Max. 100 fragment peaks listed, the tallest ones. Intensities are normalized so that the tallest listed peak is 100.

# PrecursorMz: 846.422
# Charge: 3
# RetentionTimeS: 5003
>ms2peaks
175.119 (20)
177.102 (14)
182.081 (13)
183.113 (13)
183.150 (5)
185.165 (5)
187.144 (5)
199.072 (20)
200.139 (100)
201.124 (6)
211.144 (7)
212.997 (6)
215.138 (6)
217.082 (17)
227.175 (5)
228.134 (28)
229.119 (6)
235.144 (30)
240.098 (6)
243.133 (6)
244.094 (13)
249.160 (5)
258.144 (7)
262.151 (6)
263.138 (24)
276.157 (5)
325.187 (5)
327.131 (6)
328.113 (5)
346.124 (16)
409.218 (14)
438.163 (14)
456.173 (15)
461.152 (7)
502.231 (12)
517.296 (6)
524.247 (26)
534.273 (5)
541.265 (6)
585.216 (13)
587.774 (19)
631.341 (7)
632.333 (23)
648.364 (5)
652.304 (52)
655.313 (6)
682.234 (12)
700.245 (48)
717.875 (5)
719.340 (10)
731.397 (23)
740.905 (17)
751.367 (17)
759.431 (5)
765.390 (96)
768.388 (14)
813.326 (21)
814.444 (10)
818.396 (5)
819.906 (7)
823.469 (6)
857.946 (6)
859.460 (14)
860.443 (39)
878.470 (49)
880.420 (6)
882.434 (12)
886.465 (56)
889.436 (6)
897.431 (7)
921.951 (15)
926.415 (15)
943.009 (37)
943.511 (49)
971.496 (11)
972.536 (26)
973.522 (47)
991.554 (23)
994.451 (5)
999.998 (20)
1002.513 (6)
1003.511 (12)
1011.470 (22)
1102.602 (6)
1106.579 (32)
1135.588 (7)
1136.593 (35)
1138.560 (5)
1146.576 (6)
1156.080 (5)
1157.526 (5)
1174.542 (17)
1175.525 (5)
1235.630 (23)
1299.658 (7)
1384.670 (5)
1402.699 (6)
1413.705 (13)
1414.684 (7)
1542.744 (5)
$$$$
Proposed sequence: [+43.0058]-MAPKGSSKQQSEEDLLLQDFSR (confidence 0.90)
PTMs: carbamylation on the N-terminus
Chemical formula: C106H173N31O39S
Calculated mass: 2536.2228 Da
Share of listed intensity explained: 24%
Source protein: Translocon-associated protein subunit gamma (SSR3, Q9UNL2)
Species: Homo sapiens
Order not fixed by the main ion series: M1-A2, P3-E12
Fragment matches: 175.12 y1 | 262.15 y2 | 328.11 SEE-H2O internal | 346.12 SEE internal | 409.22 y3 | 461.15 SEED internal | 524.25 y4 | 652.30 y5 | 765.39 y6 | 878.47 y7 | 991.55 y8 | 1106.58 y9 | 1138.56 b20++ | 1146.58 y20++ | 1235.63 y10

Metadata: The sample analysed here came from Homo sapiens. Sample conditions: material: lung tissue; clinical group: adjacent non-malignant lung tissue; method: nanoLC-MS/MS, Q Exactive Plus, data-dependent, label-free. Peptides were generated by digestion with trypsin. Ions fragmented via HCD.